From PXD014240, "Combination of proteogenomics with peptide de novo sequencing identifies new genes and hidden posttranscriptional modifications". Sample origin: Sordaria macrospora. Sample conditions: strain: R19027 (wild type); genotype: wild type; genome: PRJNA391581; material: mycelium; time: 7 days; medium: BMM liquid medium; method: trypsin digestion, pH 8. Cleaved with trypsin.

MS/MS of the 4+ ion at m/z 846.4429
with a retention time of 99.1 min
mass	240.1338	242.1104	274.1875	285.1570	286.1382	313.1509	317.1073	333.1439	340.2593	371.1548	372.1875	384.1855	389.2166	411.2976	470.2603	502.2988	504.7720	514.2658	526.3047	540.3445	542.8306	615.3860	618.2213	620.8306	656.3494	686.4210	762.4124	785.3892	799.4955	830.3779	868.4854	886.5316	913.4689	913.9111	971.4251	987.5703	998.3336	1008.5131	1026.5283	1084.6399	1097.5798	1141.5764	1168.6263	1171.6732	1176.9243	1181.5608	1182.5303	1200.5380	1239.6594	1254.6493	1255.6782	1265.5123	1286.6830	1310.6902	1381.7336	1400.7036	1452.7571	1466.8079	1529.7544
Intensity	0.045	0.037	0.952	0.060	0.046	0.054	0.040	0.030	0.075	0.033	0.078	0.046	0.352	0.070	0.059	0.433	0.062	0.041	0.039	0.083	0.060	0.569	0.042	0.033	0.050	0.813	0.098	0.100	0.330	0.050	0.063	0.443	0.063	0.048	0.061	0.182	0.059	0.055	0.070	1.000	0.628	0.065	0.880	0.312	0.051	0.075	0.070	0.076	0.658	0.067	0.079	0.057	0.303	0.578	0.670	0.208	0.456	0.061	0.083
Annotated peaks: y2 274.1875, y3 389.2166, y4 502.2988, y5 615.3860, y6 686.4210, y7 799.4955, y8 886.5316, y9 987.5703, y10 1084.6399, y10++ 542.8306, y11 1171.6732, y12 1286.6830, y14 1529.7544, b3 340.2593, b4 411.2976, b5 540.3445, b8 868.4854, b10 1026.5283, b11 1097.5798, b12 1168.6263, b13 1239.6594, b14 1310.6902, b15 1381.7336, b16 1452.7571, y3-NH3 372.1875, internal AAAA 285.1570, internal SPT 286.1382, internal NDS 317.1073, internal PTSLA 470.2603
Sequence: LILAEQEASAAAAAAAAASTAENDSPTSLAIIDVR (confident, 99%)
Calculated monoisotopic mass: 3381.7264 Da | Error: +4.8 ppm | Bond coverage: 23 of 34 | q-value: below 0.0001 | Protein match: Rhodanese domain-containing protein (SMACR_00776, A0A8S9A3G7) | Position in protein: 18-52 | Species: Sordaria macrospora | Observed mass: 3381.742 Da